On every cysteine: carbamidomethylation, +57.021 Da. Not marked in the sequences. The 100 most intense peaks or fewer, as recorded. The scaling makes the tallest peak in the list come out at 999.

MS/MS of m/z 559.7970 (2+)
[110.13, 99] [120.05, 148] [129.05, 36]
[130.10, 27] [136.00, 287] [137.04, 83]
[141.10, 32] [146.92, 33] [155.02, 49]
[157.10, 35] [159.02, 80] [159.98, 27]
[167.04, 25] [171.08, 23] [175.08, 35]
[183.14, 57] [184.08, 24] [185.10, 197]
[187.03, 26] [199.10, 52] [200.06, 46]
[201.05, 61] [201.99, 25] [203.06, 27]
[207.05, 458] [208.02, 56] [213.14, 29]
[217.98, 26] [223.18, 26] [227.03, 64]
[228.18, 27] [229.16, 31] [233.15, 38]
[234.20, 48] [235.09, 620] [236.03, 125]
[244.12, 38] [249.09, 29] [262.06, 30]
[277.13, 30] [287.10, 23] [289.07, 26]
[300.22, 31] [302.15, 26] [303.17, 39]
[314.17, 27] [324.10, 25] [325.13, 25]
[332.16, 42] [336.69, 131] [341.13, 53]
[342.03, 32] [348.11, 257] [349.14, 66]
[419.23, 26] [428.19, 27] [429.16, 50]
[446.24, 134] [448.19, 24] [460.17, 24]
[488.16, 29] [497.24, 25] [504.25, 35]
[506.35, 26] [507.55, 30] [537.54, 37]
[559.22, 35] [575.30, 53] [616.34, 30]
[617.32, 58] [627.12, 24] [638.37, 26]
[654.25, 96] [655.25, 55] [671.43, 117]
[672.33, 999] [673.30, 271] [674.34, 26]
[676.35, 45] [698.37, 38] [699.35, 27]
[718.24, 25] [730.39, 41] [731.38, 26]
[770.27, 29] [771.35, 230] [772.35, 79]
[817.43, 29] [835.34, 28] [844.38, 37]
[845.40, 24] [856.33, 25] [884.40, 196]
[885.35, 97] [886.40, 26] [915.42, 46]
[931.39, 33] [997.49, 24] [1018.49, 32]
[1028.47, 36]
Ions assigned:
185.10: y(1)
332.16: y(2)
446.24: y(3)
575.30: y(4)
672.33: y(5)
336.69: y(5)++
771.35: y(6)
884.40: y(7)
235.09: b(2)
348.11: b(3)
167.04: y(1)-H2O
314.17: y(2)-H2O
428.19: y(3)-H2O
654.25: y(5)-H2O
207.05: a(2)
120.05: F immonium
136.00: Y immonium
772.35: y(6) isotope
885.35: y(7) isotope
Putative IDs: {"AYLVPENFR[Label:13C(6)15N(4)]": 0.99}
Mods: a heavy SILAC label on R9
Formula: C46[13C]6H77N9[15N]4O14
Error: -0.1 ppm
Source protein: E3 ubiquitin-protein ligase ZNF598 (ZNF598, Q86UK7)
Position in protein: 746-754
Organism: Homo sapiens

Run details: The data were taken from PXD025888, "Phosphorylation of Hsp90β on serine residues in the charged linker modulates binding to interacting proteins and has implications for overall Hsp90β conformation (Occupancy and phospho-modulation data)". organism=Homo sapiens. These spectra were measured on Orbitrap Fusion. Fragment tolerance: 0.5 m/z.